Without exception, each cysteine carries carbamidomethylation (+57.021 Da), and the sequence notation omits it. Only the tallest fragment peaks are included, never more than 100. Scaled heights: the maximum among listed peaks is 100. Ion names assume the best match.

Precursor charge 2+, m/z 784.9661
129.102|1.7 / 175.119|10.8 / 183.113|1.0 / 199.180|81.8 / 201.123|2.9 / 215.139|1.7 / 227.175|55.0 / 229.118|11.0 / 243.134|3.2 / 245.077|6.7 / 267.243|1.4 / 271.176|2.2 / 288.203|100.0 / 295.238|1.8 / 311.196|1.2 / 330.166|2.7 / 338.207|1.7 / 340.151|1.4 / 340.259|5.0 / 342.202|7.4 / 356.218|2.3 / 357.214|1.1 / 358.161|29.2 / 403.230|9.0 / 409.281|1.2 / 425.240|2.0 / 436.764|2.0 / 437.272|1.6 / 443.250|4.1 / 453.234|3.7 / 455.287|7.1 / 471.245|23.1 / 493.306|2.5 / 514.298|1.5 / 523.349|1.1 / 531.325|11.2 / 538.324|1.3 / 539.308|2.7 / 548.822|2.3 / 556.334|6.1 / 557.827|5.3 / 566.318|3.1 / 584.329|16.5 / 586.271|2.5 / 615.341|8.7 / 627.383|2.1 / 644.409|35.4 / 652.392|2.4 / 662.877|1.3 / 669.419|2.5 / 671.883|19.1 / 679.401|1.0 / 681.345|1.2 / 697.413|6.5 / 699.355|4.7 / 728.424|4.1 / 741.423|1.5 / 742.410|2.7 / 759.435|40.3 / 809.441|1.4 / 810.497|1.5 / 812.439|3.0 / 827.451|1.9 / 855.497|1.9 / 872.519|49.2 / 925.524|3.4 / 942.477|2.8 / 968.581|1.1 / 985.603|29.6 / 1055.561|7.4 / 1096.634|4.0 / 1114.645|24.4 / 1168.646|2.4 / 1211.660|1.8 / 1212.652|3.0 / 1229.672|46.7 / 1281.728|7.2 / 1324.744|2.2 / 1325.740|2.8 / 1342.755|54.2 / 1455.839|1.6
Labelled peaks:
* 175.119 = y_1
* 199.180 = a_2
* 201.123 = int(LD-CO)
* 215.139 = int(EL-CO)
* 227.175 = b_2
* 229.118 = int(LD)
* 243.134 = int(EL)
* 245.077 = int(DE)
* 271.176 = y_2-NH3
* 288.203 = y_2
* 338.207 = int(ELL-H2O)
* 340.151 = int(LDE-H2O)
* 340.259 = b_3
* 342.202 = int(ILD)
* 356.218 = int(ELL)
* 357.214 = int(DIK)
* 358.161 = int(LDE)
* 403.230 = y_3
* 436.764 = y_7(2+)
* 437.272 = b_4-H2O
* 455.287 = b_4
* 471.245 = int(ILDE)
* 493.306 = y_8(2+)
* 514.298 = y_4-NH3
* 531.325 = y_4
* 548.822 = y_9-H2O(2+)
* 556.334 = a_5
* 557.827 = y_9(2+)
* 566.318 = b_5-H2O
* 584.329 = b_5
* 615.341 = y_10(2+)
* 627.383 = y_5-NH3
* 644.409 = y_5
* 662.877 = y_11-H2O(2+)
* 669.419 = a_6
* 671.883 = y_11(2+)
* 679.401 = b_6-H2O
* 697.413 = b_6
* 728.424 = y_12(2+)
* 741.423 = y_6-H2O
* 742.410 = y_6-NH3
* 759.435 = y_6
* 810.497 = b_7
* 855.497 = y_7-NH3
* 872.519 = y_7
* 925.524 = b_8
* 968.581 = y_8-NH3
* 985.603 = y_8
* 1096.634 = y_9-H2O
* 1114.645 = y_9
* 1211.660 = y_10-H2O
* 1212.652 = y_10-NH3
* 1229.672 = y_10
* 1281.728 = b_11
* 1324.744 = y_11-H2O
* 1325.740 = y_11-NH3
* 1342.755 = y_11
* 1455.839 = y_12
Best candidate: LILDELLDIKDLR, probability 99%
Elemental formula: C71H125N17O22
Theoretical neutral mass: 1567.9185 Da
Precursor mass error: -0.5 ppm
Share of listed intensity explained: 93%
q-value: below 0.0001
Residues whose order the peaks leave open: none

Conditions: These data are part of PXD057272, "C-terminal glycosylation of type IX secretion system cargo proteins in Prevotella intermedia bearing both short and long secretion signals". Sample organism: Prevotella intermedia ATCC 25611 = DSM 20706. Sample details: strain: ATCC 25611; medium: brain-heart infusion and tryptic soy broth with hemin, vitamin K and cysteine; time: 24 h growth. The protein sample was treated with trypsin for digestion. The peptides were measured on Orbitrap Fusion Lumos.